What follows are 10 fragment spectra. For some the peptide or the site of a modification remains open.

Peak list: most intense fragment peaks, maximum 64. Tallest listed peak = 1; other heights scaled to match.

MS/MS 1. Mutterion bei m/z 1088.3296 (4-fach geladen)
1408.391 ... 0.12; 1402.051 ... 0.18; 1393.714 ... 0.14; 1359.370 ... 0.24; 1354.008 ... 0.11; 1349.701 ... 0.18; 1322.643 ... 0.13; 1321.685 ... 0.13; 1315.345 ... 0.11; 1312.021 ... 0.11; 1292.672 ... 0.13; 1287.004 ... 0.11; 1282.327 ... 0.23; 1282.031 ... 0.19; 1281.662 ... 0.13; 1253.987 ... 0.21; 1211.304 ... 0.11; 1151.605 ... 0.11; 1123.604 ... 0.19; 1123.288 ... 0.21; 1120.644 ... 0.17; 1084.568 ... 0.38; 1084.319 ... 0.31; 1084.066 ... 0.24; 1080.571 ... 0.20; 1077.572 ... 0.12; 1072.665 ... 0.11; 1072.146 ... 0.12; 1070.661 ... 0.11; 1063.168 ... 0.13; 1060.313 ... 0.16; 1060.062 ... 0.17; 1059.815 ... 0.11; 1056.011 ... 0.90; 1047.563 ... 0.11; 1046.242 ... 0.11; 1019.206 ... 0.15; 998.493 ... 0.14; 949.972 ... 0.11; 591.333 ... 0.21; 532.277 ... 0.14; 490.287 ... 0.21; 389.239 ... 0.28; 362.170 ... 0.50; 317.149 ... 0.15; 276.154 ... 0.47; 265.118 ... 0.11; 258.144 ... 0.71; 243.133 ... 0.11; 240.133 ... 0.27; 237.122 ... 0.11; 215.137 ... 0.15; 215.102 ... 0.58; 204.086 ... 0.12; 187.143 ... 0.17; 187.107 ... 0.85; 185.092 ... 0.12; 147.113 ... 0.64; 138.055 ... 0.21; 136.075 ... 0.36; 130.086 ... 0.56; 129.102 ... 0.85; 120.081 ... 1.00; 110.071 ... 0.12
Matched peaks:
147.11 y_1
276.15 y_2
389.24 y_3
490.29 y_4
591.33 y_5
1120.64 y_19^2
1292.67 y_32^3
215.10 b_2
362.17 b_3
532.28 b_5
949.97 b_15^2
998.49 b_16^2
1056.01 b_17^2
1253.99 b_31^3
1402.05 b_35^3
129.10 y_1-18
130.09 y_1-17
258.14 y_2-18
187.11 a_2
1084.07 prec-17^4
187.14 internal-TL-28
215.14 internal-TL
237.12 internal-TY-28
243.13 internal-LE
265.12 internal-TY
110.07 imm H
120.08 imm F
136.08 imm Y
1084.32 prec-17^4 isotope
1084.57 prec-17^4 2nd isotope
Sequences that fit:
- DVFLGMFLYEYARRHPDYSVVLLLRLAKTYETTLEK (90%)
Modifications: none; Organism: Homo sapiens

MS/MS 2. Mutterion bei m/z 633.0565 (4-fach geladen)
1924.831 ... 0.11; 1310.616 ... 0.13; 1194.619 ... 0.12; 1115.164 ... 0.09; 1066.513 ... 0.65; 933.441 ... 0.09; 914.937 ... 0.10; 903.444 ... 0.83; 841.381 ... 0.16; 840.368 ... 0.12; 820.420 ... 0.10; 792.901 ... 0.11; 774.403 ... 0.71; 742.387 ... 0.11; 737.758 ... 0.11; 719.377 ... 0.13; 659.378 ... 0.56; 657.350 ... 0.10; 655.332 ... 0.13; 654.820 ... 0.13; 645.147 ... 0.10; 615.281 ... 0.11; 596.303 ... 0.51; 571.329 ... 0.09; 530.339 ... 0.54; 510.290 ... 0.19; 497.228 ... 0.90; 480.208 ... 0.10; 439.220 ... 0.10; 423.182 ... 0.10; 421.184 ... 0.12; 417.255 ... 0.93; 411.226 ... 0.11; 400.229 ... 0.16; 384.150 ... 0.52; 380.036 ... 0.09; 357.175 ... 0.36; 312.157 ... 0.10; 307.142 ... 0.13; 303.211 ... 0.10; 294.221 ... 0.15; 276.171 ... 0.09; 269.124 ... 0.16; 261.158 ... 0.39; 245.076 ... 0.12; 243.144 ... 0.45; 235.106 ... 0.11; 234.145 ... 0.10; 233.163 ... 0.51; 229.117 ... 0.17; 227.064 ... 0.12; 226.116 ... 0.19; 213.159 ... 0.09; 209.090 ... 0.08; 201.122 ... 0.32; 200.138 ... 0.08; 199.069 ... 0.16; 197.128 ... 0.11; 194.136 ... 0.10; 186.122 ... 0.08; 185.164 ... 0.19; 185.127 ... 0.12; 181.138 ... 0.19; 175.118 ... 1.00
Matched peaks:
175.12 y_1
303.21 y_2
417.26 y_3
530.34 y_4
659.38 y_5
774.40 y_6
903.44 y_7
1066.51 y_8
1194.62 y_9
654.82 y_10^2
400.23 y_3-17
357.18 internal-QDL
Sequences that fit:
- NMQDLVEDFKNKYEDEINKR as its M+1 isotope (90%)
Modifications: none; Organism: Homo sapiens

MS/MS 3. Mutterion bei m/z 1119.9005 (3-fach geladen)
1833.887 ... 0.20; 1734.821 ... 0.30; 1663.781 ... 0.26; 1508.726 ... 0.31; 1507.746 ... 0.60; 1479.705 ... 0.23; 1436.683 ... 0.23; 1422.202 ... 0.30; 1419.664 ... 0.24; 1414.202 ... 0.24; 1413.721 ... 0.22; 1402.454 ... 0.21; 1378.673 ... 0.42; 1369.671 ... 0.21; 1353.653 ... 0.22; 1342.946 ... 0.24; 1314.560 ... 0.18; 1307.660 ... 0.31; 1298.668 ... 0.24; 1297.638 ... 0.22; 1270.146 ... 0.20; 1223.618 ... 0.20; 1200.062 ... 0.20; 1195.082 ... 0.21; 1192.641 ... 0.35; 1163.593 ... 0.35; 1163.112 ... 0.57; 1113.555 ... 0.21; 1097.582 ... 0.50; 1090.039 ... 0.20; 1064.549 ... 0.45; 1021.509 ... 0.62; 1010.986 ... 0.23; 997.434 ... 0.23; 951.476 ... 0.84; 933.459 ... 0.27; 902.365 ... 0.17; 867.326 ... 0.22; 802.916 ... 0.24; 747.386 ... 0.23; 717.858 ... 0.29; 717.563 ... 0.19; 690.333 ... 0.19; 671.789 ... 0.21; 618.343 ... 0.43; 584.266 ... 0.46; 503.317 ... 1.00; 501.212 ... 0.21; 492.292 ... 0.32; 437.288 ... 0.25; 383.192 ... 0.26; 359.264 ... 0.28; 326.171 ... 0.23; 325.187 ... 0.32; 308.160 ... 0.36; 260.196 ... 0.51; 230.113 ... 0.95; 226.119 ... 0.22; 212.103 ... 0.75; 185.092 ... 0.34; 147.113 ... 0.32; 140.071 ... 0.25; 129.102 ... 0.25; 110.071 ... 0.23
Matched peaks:
147.11 y_1
260.20 y_2
359.26 y_3
503.32 y_5
618.34 y_6
747.39 y_7
951.48 y_9
1064.55 y_10
1192.64 y_11
1307.66 y_12
1021.51 y_19^2
1163.11 y_22^2
1298.67 y_25^2
1422.20 y_27^2
1507.75 y_29^2
230.11 b_2
129.10 y_1-18
933.46 y_9-18
1413.72 y_27-17^2
212.10 b_2-18
325.19 b_3-18
326.17 b_3-17
383.19 b_4-17
584.27 b_6-17
902.37 b_9-17
1297.64 b_13-18
717.86 b_14-18^2
802.92 b_16-18^2
1195.08 b_23-17^2
1223.62 b_24-17^2
1113.56 prec-18^3
110.07 imm H
Sequences that fit:
- QTIGNSC(+57.02)GTIGLIHAVANNQDKLGFEDGSVLK as its M+1 isotope (90%)
Modifications: carbamidomethylation on C7; Organism: Homo sapiens

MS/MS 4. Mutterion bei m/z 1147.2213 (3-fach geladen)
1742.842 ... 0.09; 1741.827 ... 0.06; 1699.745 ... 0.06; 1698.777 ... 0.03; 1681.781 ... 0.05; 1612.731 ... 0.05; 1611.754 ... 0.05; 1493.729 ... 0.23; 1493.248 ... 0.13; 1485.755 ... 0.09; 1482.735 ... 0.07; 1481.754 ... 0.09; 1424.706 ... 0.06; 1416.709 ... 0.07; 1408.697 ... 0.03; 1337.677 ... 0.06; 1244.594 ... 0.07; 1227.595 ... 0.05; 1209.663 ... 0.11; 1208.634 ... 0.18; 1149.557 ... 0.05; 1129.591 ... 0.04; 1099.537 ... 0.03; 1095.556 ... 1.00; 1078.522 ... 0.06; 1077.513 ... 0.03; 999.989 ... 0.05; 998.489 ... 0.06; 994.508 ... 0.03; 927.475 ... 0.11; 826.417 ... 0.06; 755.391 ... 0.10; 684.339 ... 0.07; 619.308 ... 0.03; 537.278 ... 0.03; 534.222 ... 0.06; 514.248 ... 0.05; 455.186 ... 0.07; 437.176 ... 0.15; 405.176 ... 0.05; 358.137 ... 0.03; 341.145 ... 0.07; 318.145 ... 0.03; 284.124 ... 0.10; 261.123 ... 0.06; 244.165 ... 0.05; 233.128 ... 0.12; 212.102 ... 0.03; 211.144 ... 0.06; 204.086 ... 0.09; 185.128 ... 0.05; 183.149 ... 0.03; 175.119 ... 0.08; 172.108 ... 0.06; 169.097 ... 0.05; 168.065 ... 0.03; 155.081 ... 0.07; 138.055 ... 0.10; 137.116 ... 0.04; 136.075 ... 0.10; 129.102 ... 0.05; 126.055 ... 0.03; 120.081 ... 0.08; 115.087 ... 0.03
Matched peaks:
175.12 y_1
537.28 y_5
684.34 y_6
755.39 y_7
826.42 y_8
927.48 y_9
998.49 y_10
1095.56 y_11
1208.63 y_12
1337.68 y_13
1424.71 y_14
1481.75 y_15
1741.83 y_17
1493.25 y_29^2
455.19 b_6
1611.75 b_17
1698.78 b_18
1078.52 y_11-17
437.18 b_6-18
534.22 b_7-18
1681.78 b_18-17
155.08 internal-GP
169.10 internal-AP
183.15 internal-LP-28
211.14 internal-LP
212.10 internal-GGP
233.13 internal-PY-28
261.12 internal-PY
284.12 internal-PGE
318.15 internal-PYG
341.15 internal-GPGE
405.18 internal-GYSP
120.08 imm F
136.08 imm Y
1742.84 y_17 isotope
Sequences that fit:
- GGGPGEPGPPRAPYTGYSPYGSELPATAAFSAFGR (90%)
Modifications: none; Organism: Homo sapiens

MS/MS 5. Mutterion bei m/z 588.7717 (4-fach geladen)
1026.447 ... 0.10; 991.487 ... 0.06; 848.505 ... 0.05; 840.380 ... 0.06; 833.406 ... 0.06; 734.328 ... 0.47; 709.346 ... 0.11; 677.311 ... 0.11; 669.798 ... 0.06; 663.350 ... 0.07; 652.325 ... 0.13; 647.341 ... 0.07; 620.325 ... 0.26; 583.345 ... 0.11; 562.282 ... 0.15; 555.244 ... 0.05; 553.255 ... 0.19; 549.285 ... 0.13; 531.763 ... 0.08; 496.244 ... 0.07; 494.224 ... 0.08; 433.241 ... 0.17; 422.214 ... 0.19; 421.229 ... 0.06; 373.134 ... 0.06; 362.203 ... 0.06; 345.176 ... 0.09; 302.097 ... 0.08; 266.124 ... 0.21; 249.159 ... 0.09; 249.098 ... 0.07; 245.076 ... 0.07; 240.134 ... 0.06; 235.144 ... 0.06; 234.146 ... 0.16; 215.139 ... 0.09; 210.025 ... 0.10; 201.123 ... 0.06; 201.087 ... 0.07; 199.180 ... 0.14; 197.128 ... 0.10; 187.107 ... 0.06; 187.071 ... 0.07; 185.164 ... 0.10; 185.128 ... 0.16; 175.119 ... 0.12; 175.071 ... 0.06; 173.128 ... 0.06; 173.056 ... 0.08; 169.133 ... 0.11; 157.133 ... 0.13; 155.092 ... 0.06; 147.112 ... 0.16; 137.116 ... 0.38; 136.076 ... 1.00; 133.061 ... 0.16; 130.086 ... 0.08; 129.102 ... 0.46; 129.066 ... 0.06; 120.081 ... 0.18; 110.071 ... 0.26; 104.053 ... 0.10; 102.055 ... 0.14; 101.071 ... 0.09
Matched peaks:
147.11 y_1
234.15 y_2
362.20 y_3
433.24 y_4
562.28 y_5
677.31 y_6
734.33 y_7
833.41 y_8
266.12 b_2
422.21 b_4
553.26 b_5
652.33 b_6
709.35 b_7
840.38 b_8
1026.45 b_10
129.10 y_1-18
130.09 y_1-17
345.18 y_3-17
249.10 b_2-17
669.80 b_13-18^2
173.06 internal-GD
187.07 internal-GQ(+0.98)
201.09 internal-EA
245.08 internal-DE
302.10 internal-GDE
373.13 internal-GDEA
494.22 internal-KDSY
101.07 imm Q
102.06 imm E
104.05 imm M
110.07 imm H
136.08 imm Y
Sequences that fit:
- HQGVMVGMGQ(+0.98)KDSYVGDEAQSK (90%)
- HQGVMVGMGQKDSYVGDEAQSK as its M+1 isotope (5%)
Modifications: deamidation on Q10

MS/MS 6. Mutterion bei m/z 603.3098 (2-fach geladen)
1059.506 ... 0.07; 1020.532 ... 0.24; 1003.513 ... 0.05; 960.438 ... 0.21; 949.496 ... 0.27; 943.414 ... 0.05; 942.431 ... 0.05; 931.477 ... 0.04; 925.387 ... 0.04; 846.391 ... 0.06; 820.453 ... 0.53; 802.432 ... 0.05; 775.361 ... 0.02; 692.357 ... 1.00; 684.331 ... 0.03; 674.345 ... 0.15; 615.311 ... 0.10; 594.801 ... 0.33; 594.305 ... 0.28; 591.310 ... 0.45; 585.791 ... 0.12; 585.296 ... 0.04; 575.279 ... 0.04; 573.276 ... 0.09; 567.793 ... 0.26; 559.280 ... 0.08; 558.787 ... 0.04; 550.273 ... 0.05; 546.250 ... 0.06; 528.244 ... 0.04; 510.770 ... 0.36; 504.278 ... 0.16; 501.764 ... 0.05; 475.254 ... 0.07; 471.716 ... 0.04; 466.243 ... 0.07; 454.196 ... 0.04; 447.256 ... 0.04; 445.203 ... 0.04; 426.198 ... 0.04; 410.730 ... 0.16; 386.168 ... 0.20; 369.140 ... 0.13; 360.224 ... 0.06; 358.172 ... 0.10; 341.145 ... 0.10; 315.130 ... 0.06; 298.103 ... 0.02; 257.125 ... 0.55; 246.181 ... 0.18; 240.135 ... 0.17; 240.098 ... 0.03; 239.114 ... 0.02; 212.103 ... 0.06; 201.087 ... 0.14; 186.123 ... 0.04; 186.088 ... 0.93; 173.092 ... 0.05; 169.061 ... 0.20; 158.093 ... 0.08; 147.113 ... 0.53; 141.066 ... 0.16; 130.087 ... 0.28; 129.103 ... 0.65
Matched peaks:
147.11 y_1
246.18 y_2
360.22 y_3
447.26 y_4
504.28 y_5
591.31 y_6
692.36 y_7
820.45 y_8
410.73 y_8^2
949.50 y_9
475.25 y_9^2
1020.53 y_10
510.77 y_10^2
567.79 y_11^2
186.09 b_2
257.13 b_3
386.17 b_4
615.31 b_6
846.39 b_9
960.44 b_10
1059.51 b_11
129.10 y_1-18
130.09 y_1-17
674.35 y_7-18
931.48 y_9-18
466.24 y_9-18^2
1003.51 y_10-17
501.76 y_10-18^2
558.79 y_11-18^2
559.28 y_11-17^2
169.06 b_2-17
239.11 b_3-18
240.10 b_3-17
369.14 b_4-17
684.33 b_7-18
942.43 b_10-18
943.41 b_10-17
471.72 b_10-18^2
158.09 a_2
358.17 a_4
594.31 prec-18^2
594.80 prec-17^2
173.09 internal-AE-28
201.09 internal-AE
315.13 internal-NAE
Sequences that fit:
- ANAEKTSGSNVK (99%)
Modifications: none; Organism: Homo sapiens

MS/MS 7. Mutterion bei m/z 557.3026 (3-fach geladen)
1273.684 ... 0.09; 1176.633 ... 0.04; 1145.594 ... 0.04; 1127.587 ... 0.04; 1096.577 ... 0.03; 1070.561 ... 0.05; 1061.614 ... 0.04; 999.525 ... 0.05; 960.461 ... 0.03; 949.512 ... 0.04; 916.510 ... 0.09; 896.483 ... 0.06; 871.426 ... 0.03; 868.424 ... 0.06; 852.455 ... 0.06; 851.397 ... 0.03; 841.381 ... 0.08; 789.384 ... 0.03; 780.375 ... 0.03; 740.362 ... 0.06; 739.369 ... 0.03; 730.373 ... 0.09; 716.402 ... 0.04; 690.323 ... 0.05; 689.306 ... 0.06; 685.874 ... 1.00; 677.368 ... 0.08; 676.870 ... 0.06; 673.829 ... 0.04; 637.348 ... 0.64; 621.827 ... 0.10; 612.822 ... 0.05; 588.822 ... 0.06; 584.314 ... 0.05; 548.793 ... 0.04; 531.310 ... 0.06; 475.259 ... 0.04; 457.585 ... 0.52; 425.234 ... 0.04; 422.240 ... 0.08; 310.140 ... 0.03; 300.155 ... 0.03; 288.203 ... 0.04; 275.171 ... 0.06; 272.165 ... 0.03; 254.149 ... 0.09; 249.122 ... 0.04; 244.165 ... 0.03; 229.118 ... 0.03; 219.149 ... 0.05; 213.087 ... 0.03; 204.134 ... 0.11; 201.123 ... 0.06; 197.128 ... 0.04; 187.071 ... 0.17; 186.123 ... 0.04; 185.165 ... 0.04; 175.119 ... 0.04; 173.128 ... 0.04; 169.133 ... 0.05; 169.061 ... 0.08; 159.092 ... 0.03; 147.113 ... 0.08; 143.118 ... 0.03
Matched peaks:
147.11 y_1
204.13 y_2
275.17 y_3
422.24 y_4
1061.61 y_9
531.31 y_9^2
1176.63 y_10
588.82 y_10^2
1273.68 y_11
637.35 y_11^2
685.87 y_12^2
457.59 y_12^3
187.07 b_2
300.16 b_3
186.12 y_2-18
676.87 y_12-18^2
169.06 b_2-18
213.09 internal-PD
310.14 internal-PPD
739.37 internal-PDQQ(+0.98)RL
677.37 y_12-18^2 isotope
Sequences that fit:
- EGIPPDQQ(+0.98)RLIFAGK (50%)
- EGIPPDQ(+0.98)QRLIFAGK (50%)

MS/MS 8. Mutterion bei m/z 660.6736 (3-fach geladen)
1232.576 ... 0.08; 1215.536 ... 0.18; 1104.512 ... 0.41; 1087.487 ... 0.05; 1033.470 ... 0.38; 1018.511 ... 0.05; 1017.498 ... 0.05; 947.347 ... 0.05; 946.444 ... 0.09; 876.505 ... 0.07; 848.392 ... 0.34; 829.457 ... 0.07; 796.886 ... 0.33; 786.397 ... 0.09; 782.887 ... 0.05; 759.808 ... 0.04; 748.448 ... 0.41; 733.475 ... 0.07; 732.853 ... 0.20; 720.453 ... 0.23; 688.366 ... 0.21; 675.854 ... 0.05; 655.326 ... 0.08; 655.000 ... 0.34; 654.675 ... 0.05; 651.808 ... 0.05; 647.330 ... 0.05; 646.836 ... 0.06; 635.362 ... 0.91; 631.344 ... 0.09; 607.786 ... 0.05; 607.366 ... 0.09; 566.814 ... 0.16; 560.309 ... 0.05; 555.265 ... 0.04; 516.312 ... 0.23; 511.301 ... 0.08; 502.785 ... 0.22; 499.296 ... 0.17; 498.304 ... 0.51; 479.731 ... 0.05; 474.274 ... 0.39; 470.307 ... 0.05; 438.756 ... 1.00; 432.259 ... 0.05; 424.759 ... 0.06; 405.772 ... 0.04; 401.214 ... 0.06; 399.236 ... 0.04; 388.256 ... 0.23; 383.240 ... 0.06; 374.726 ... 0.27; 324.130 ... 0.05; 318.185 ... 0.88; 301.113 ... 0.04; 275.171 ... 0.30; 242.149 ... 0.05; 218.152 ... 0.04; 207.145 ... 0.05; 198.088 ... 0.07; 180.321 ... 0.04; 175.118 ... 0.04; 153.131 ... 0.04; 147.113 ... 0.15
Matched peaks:
147.11 y_1
218.15 y_2
275.17 y_3
388.26 y_4
516.31 y_5
631.34 y_6
688.37 y_7
848.39 y_8
1033.47 y_10
1104.51 y_11
1232.58 y_12
399.24 b_3
498.30 b_4
635.36 b_5
318.19 b_5^2
748.45 b_6
374.73 b_6^2
876.51 b_7
438.76 b_7^2
474.27 b_8^2
502.79 b_9^2
566.81 b_10^2
646.84 b_11^2
732.85 b_13^2
796.89 b_14^2
1087.49 y_11-17
1215.54 y_12-17
782.89 y_15-17^2
470.31 a_4
607.37 a_5
720.45 a_6
654.68 prec-18^3
655.00 prec-17^3
242.15 internal-IQ
301.11 internal-GN(+0.98)Q
Sequences that fit:
- REIVHIQAGQC(+57.02)GN(+0.98)QIGAK (50%)
- REIVHLQAGQC(+57.02)GN(+0.98)QIGAK (50%)

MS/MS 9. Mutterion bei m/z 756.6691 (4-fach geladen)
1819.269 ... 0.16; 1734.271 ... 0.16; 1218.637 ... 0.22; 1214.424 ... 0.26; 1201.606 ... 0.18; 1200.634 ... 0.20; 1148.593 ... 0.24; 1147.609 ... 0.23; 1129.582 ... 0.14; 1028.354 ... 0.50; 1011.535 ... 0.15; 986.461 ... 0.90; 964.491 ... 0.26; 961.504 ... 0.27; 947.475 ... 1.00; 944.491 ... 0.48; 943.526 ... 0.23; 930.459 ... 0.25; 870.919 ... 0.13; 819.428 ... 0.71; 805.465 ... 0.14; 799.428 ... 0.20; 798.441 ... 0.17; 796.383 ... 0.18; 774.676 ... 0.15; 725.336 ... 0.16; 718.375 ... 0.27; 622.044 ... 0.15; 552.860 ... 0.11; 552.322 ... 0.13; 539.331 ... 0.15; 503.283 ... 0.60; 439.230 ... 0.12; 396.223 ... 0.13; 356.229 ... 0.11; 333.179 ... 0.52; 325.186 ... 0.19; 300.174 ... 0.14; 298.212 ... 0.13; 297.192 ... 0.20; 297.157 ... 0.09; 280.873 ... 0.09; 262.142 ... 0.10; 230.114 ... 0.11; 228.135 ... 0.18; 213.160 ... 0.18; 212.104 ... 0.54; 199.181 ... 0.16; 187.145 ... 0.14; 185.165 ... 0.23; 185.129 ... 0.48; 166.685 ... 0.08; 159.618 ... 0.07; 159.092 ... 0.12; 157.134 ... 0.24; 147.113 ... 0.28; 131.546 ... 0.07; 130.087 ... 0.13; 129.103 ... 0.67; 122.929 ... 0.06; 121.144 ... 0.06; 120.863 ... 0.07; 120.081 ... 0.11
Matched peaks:
147.11 y_1
262.14 y_2
333.18 y_3
503.28 y_5
718.38 y_7
819.43 y_8
947.48 y_9
1147.61 y_11
1218.64 y_12
185.13 b_2
798.44 b_7
129.10 y_1-18
130.09 y_1-17
930.46 y_9-17
1129.58 y_11-18
1200.63 y_12-18
1201.61 y_12-17
157.13 a_2
325.19 internal-INP
396.22 internal-PNIA
439.23 internal-INPN
Sequences that fit:
- ALKEENIQTLLINPNIATVQTSQGLADK as its M+1 isotope (90%)
Modifications: none; Organism: Homo sapiens

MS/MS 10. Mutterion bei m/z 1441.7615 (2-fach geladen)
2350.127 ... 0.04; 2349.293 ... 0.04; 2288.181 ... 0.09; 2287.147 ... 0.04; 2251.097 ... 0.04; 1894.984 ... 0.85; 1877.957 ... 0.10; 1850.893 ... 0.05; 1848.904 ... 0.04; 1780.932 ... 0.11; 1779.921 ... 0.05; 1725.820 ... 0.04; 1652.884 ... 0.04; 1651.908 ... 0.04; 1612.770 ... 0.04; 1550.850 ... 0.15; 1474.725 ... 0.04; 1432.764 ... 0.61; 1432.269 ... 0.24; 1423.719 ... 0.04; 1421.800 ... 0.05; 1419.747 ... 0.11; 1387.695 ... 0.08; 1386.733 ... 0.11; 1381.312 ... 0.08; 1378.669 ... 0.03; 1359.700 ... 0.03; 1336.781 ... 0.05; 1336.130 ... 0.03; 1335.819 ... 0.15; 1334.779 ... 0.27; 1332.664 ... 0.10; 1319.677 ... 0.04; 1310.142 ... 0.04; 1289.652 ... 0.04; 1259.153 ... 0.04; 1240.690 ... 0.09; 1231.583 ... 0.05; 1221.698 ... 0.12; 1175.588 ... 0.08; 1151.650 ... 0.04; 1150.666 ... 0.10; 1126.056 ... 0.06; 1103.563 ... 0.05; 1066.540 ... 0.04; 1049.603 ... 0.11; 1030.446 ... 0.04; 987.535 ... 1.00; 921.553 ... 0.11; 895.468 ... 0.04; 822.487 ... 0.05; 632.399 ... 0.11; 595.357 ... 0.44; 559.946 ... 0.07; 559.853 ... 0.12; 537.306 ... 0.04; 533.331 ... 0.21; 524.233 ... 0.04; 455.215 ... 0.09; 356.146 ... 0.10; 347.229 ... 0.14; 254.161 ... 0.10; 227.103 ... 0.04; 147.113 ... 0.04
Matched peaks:
147.11 y_1
347.23 y_3
533.33 y_5
632.40 y_6
987.54 y_9
2287.15 y_21
254.16 b_2
595.36 b_5
822.49 b_7
921.55 b_8
1049.60 b_9
1150.67 b_10
1221.70 b_11
1334.78 b_12
1421.80 b_13
1550.85 b_14
1651.91 b_15
1894.98 b_17
1877.96 b_17-17
1259.15 b_23-18^2
1359.70 b_25-17^2
1432.27 prec-18^2
1432.76 prec-17^2
227.10 internal-PE
356.15 internal-PEE
455.22 internal-PEEV
Sequences that fit:
- RPLIDQVVQTALSETQDPEEVSVTVK as its M+1 isotope (50%)
- RPLIDQVVQTALSETQ(+0.98)DPEEVSVTVK (40%)
Organism: Homo sapiens

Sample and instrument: Taxon: Homo sapiens. Digest: trypsin. The method of fragmentation was HCD.